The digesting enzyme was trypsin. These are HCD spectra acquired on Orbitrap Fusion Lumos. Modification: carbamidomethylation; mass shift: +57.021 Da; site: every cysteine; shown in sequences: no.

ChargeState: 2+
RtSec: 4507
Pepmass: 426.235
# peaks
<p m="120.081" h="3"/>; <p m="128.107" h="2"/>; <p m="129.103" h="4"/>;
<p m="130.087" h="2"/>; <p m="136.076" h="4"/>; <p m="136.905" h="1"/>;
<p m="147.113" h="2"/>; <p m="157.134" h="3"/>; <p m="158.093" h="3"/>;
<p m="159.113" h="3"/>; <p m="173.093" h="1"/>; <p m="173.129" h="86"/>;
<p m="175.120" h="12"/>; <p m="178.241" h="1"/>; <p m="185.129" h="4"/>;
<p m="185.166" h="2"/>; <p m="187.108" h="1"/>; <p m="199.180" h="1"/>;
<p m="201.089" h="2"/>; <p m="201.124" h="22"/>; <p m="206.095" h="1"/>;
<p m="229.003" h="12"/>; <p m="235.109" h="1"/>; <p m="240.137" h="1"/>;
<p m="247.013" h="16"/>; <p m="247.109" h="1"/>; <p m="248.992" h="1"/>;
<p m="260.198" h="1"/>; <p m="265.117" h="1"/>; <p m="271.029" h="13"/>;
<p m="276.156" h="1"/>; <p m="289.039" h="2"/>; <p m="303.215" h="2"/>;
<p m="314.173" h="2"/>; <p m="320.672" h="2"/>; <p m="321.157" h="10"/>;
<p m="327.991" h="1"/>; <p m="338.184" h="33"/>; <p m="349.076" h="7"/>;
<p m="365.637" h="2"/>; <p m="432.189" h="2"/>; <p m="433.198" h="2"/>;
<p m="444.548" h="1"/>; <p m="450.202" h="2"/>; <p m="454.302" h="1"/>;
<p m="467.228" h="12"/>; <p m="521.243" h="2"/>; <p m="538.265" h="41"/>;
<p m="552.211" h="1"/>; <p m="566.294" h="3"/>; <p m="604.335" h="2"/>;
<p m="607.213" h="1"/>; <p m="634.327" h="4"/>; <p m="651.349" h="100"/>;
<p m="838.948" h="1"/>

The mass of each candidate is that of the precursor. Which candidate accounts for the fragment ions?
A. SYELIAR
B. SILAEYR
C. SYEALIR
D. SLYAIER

Choice B, SILAEYR.

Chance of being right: 99%
Labelled peaks:
136.08 imm Y
157.13 int(LA-CO)
158.09 y1-NH3+
173.09 int(AE-CO)
173.13 a2+
175.12 y1+
185.13 int(LA)
201.09 int(AE)
201.12 b2+
314.17 int(LAE)
321.16 y2-NH3+
338.18 y2+
450.20 y3-NH3+
467.23 y3+
521.24 y4-NH3+
538.27 y4+
634.33 y5-NH3+
651.35 y5+